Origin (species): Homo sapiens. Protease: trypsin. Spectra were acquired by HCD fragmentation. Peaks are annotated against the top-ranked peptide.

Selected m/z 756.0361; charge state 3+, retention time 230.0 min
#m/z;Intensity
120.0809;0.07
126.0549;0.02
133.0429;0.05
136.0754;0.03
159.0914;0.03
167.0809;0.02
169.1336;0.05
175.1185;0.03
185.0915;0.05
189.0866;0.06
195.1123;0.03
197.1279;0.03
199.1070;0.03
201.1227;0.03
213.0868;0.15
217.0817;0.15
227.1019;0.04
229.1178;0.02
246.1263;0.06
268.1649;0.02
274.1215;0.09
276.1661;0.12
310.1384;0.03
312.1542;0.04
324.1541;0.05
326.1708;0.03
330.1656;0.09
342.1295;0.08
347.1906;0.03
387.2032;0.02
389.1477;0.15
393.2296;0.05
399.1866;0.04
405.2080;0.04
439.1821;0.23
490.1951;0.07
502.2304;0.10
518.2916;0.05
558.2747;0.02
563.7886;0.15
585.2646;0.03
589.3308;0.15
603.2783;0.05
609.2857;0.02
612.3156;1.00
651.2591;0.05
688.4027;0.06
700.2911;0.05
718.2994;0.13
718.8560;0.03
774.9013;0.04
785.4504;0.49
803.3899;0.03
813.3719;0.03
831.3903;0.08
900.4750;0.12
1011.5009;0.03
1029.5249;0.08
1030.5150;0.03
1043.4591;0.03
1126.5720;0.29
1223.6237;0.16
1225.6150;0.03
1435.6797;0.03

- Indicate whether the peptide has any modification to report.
  Yes, carbamidomethylation on C4.

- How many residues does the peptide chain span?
  20 residues long.

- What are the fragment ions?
  175.1185 y1 +R | 276.1661 y2 +T | 405.2080 y3 +E | 518.2916 y4 +L | 589.3308 y5 +A | 688.4027 y6 +V | 785.4504 y7 +P | 393.2296 y7^2 | 900.4750 y8 +D | 1029.5249 y9 +E | 1126.5720 y10 +P | 563.7886 y10^2 | 1223.6237 y11 +P | 612.3156 y11^2 | 774.9013 y14^2 +LPD | 217.0817 b2 +SE | 330.1656 b3 +L | 490.1951 b4 +C[Carbamidomethyl] | 603.2783 b5 +L | 718.2994 b6 +D | 831.3903 b7 +L | 1011.5009 y9-H2O | 312.1542 b3-H2O | 585.2646 b5-H2O | 700.2911 b6-H2O | 813.3719 b7-H2O | 189.0866 a2 | 803.3899 a7 | 169.1336 internal PV-CO | 185.0915 internal PD-CO | 195.1123 internal PP | 197.1279 internal PV | 199.1070 internal PE-CO | 201.1227 internal LD-CO | 213.0868 internal PD | 227.1019 internal PE | 229.1178 internal LD | 246.1263 internal LC[Carbamidomethyl]-CO | 268.1649 internal PVA | 274.1215 internal LC[Carbamidomethyl] | 310.1384 internal PDP | 324.1541 internal PPE | 326.1708 internal DLP | 342.1295 internal PED | 387.2032 internal LC[Carbamidomethyl]L | 389.1477 internal C[Carbamidomethyl]LD | 439.1821 internal DPPE | 502.2304 internal LC[Carbamidomethyl]LD | 609.2857 internal PEDPVA | 651.2591 internal PDPPED | 133.0429 imm C(cam)

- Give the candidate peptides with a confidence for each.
  SELC[Carbamidomethyl]LDLPDPPEDPVALETR (firm)

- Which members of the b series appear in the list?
  b2, b3, b4, b5, b6 and b7.